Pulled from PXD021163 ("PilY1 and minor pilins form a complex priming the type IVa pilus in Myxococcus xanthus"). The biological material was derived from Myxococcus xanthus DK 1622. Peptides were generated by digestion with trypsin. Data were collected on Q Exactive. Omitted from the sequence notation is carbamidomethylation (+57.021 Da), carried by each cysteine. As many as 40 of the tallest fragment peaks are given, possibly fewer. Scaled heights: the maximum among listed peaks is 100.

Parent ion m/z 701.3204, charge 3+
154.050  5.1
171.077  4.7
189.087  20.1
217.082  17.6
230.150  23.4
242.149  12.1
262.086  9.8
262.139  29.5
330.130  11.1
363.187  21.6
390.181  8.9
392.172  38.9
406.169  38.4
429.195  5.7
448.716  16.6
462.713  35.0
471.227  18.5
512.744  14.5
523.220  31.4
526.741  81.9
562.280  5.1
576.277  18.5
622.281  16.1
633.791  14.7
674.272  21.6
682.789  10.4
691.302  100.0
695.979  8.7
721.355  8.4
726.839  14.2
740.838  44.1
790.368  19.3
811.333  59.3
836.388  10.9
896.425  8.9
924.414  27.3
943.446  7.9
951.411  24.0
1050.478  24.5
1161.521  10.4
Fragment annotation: 189.087 [a2] | 217.082 [b2] | 230.150 [internal-TK] | 242.149 [internal-LQ] | 262.086 [internal-CT] | 262.139 [y2] | 330.130 [internal-VDD] | 363.187 [y3] | 390.181 [internal-CTK] | 406.169 [b7(2+)] | 429.195 [internal-VDDV] | 462.713 [b8(2+)] | 523.220 [y4] | 526.741 [b9(2+)] | 576.277 [b10(2+)] | 622.281 [y5] | 633.791 [b11(2+)] | 674.272 [b6] | 682.789 [b12-17(2+)] | 691.302 [b12(2+)] | 721.355 [y6] | 740.838 [b13(2+)] | 790.368 [b14(2+)] | 811.333 [b7] | 836.388 [y7] | 896.425 [a8] | 924.414 [b8] | 943.446 [y16(2+)] | 951.411 [y8] | 1050.478 [y9]
Call: SEADRDHLQVDDVVCTKD - secure
Modifications: only the fixed ones | Chemical formula: C84H136N26O35S | Theoretical neutral mass: 2100.9382 Da | Mass error: +0.6 ppm | Bond coverage: 12 of 17 | Protein match: Invertase recombinase-like protein (MXAN_6270, Q1CYX4) | Taxon: Myxococcus xanthus | Observed mass: 2100.939 Da